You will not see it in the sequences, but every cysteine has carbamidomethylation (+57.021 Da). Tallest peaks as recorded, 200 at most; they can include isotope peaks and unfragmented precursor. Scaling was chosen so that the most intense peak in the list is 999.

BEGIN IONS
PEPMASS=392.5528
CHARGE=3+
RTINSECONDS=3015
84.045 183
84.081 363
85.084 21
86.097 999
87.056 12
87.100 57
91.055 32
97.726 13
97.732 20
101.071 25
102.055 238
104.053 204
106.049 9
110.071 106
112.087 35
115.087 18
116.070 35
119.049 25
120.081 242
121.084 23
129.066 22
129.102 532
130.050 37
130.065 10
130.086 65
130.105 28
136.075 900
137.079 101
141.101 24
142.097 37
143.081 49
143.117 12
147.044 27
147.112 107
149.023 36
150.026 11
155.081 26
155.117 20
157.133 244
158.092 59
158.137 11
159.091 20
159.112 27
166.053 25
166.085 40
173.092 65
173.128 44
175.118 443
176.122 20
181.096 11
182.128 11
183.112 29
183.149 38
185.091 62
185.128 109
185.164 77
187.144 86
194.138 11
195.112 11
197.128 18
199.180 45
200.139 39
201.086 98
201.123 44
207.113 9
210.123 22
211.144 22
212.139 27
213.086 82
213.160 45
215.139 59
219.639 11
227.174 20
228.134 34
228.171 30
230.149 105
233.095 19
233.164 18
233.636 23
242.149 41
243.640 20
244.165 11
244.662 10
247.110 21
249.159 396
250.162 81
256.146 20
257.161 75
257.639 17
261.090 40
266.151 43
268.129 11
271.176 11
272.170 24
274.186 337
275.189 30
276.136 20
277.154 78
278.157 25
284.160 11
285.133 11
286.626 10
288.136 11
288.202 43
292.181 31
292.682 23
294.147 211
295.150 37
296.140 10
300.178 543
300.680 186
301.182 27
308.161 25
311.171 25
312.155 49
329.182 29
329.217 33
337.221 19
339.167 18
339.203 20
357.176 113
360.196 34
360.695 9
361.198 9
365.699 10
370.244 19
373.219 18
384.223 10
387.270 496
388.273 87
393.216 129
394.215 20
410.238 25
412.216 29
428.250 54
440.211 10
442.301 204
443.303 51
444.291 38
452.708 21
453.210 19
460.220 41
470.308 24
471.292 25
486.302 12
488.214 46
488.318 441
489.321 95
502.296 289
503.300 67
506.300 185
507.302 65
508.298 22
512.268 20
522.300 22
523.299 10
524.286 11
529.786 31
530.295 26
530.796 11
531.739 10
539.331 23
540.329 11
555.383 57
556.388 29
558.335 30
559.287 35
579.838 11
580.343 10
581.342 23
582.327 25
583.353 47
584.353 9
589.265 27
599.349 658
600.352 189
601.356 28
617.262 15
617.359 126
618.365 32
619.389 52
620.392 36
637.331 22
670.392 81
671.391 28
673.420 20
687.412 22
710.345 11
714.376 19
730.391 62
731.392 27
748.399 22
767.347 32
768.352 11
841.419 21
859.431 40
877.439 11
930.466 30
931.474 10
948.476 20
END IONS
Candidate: VKAEMETLVR
Est. probability: 99%
PTMs: none
Calculated monoisotopic mass: 1174.6380 Da
Explained intensity: 50%
From protein: Dihydropyrimidinase-related protein 5 (Dpysl5, Q9EQF6)
Precursor neutral mass: 1174.637 Da
Order taken from the database: V1-K2
Marked peaks:
  175.118 y(1)
  274.186 y(2)
  387.270 y(3)
  194.138 y(3)^2
  488.318 y(4)
  244.662 y(4)^2
  617.359 y(5)
  748.399 y(6)
  877.439 y(7)
  948.476 y(8)
  228.171 b(2)
  428.250 b(4)
  559.287 b(5)
  158.092 y(1)-17
  257.161 y(2)-17
  370.244 y(3)-17
  470.308 y(4)-18
  471.292 y(4)-17
  599.349 y(5)-18
  300.178 y(5)-18^2
  730.391 y(6)-18
  365.699 y(6)-18^2
  859.431 y(7)-18
  930.466 y(8)-18
  529.786 y(9)-18^2
  211.144 b(2)-17
  141.101 b(3)-18^2
  410.238 b(4)-18
  173.092 int AE-28
  185.164 int LV-28
  187.144 int TL-28
  197.128 int TL-18
  200.139 int KA
  201.086 int AE
  213.160 int LV
  215.139 int TL
  233.095 int EM-28
  261.090 int EM
  311.171 int KAE-18
  329.182 int KAE
  460.220 int KAEM
  84.045 imm(E-18)
  84.081 imm(K-17)
  86.097 imm(L/I)
  102.055 imm(E)
  104.053 imm(M)
  112.087 imm(R-17)
  85.084 imm(K-17) iso1
  87.100 imm(L/I) iso1
  176.122 y(1) iso1
  275.189 y(2) iso1
  300.680 y(5)-18^2 iso1
  301.182 y(5)-18^2 iso2
  388.273 y(3) iso1
  489.321 y(4) iso1
  600.352 y(5)-18 iso1
  601.356 y(5)-18 iso2
  618.365 y(5) iso1
  731.392 y(6)-18 iso1
  931.474 y(8)-18 iso1

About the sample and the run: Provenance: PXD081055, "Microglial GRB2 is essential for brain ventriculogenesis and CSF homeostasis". The sample is from Mus musculus. Experimental condition: material: whole brain; genotype: wild type (Grb2 fl/fl control). The peptides come from proteins digested with trypsin. These are HCD spectra acquired on Q Exactive Plus.